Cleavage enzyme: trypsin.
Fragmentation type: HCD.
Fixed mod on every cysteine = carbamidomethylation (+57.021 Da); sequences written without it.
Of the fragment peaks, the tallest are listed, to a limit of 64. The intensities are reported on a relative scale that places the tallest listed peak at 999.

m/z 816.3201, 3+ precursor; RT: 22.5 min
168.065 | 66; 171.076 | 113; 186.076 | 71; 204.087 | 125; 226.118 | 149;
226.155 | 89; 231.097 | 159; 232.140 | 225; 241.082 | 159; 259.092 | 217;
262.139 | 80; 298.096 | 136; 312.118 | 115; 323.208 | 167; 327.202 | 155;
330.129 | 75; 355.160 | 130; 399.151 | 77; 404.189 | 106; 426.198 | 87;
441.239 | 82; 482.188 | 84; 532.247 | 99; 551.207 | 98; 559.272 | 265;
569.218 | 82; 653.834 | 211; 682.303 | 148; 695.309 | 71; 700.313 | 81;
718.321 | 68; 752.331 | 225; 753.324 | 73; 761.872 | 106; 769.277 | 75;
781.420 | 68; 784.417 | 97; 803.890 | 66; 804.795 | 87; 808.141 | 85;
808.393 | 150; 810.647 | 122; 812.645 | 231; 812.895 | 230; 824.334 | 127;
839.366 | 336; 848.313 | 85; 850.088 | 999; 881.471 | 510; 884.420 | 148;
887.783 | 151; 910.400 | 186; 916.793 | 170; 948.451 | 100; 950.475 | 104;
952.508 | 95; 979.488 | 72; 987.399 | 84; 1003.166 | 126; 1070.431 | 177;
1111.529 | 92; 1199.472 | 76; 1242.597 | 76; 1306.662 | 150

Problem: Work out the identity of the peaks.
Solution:
m/z 232.140: y2
m/z 298.096: b2
m/z 355.160: b7++
m/z 404.189: y4
m/z 532.247: y5
m/z 695.309: y6
m/z 752.331: y7
m/z 769.277: b13++
m/z 804.795: b14++
m/z 810.647: p-NH3+++
m/z 824.334: b8
m/z 839.366: y8
m/z 848.313: b15++
m/z 910.400: y9
m/z 987.399: b9
m/z 1070.431: y10
m/z 1199.472: y11

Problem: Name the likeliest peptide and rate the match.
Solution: CHPGTGVDYTCECASGYQGDGR
Conf.: 0.99
Probably co-isolated: EEASTSLPTKPTQGASSASEPQEAPPKPAEDK, 4+, precursor 817.15. Ions: b2 259.092, y2 262.139, b3 330.129, y5 559.272, b7 718.321, y7 784.417, y8 881.471, y9 952.508, y12 1306.662